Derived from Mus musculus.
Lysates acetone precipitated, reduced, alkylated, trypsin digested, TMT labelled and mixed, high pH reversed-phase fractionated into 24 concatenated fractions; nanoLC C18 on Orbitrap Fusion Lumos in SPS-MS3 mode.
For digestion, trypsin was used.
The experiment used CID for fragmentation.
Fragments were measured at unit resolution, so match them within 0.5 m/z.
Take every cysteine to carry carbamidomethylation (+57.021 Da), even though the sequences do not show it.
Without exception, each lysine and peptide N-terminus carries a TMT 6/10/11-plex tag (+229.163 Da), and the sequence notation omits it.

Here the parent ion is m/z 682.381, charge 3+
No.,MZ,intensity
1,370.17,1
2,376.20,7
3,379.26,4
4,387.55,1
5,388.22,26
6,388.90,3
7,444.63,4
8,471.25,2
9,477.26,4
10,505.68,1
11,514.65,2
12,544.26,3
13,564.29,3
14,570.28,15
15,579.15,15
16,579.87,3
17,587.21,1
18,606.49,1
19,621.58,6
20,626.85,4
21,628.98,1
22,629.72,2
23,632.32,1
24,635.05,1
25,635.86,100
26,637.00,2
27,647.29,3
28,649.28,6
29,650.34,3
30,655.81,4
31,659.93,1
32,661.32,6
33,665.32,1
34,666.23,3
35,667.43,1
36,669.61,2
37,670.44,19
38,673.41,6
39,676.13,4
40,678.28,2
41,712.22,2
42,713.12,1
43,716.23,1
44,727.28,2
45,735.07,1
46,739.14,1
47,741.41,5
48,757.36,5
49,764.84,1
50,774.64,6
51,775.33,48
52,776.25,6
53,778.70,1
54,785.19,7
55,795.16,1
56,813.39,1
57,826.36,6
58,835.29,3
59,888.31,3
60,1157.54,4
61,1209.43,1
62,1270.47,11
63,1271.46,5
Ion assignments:
| m/z | ion |
|---|---|
| 376.20 | y1 |
| 477.26 | y2 |
| 564.29 | y3 |
| 678.28 | y5 |
| 775.33 | y6 |
| 388.22 | y6(2+) |
| 888.31 | y7 |
| 544.26 | b3 |
| 1157.54 | b10 |
| 579.15 | b10(2+) |
| 1270.47 | b11 |
| 635.86 | b11(2+) |
| 741.41 | b14(2+) |
| 835.29 | b16(2+) |
| 661.32 | y5-NH3 |
| 757.36 | y6-H2O |
| 570.28 | b10-H2O(2+) |
| 626.85 | b11-H2O(2+) |
| 826.36 | b16-H2O(2+) |
| 776.25 | y6 isotope |
| 1271.46 | b11 isotope |
Best hit: SNLPATAGSEIPGGSTK
Estimated confidence: high, 99%
Mods: only the fixed ones; Calculated monoisotopic mass: 2044.1206 Da; Share of listed intensity explained: 71%; Backbone bonds with an ion: 7 of 16; Protein match: Tight junction protein 2 (Tjp2, Q9Z0U1); Position in protein: 994-1010; Order not fixed by the main ion series: S1-L3, P4-E10